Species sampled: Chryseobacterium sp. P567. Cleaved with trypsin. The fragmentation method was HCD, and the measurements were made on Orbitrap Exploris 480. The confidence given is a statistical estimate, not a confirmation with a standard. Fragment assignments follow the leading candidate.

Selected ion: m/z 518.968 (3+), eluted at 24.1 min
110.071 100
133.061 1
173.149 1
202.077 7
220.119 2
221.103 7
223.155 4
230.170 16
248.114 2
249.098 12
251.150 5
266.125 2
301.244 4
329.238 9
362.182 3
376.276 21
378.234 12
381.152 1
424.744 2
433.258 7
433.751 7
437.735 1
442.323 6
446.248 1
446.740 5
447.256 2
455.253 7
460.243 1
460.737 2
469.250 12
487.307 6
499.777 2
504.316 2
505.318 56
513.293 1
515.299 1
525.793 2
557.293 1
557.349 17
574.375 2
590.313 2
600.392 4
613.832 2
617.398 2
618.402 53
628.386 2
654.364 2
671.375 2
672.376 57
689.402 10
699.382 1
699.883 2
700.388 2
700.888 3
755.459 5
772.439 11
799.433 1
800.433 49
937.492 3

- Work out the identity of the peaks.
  {"376.276": "y1", "505.318": "y2", "618.402": "y3", "755.459": "y4", "378.234": "y4++", "499.777": "y6++", "557.293": "y7++", "613.832": "y8++", "329.238": "b1", "442.323": "b2", "557.349": "b3", "672.376": "b4", "800.433": "b5", "937.492": "b6", "469.250": "b6++", "525.793": "b7++", "590.313": "b8++", "487.307": "y2-H2O", "600.392": "y3-H2O", "433.258": "y5-H2O++", "433.751": "y5-NH3++", "654.364": "b4-H2O", "460.243": "b6-H2O++", "460.737": "b6-NH3++", "301.244": "a1", "772.439": "a5", "513.293": "precursor-NH3+++", "223.155": "HL-CO internal", "251.150": "HL internal", "266.125": "QH internal", "381.152": "DQH internal", "110.071": "Imm-H", "230.170": "tag ion"}

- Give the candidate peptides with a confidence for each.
  [+229.1629]-VLDDQHLEK[+229.1629]
Probability correct: 99%
Not ruled out: -

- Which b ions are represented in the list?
  b1, b2, b3, b4, b5, b6, b7 and b8.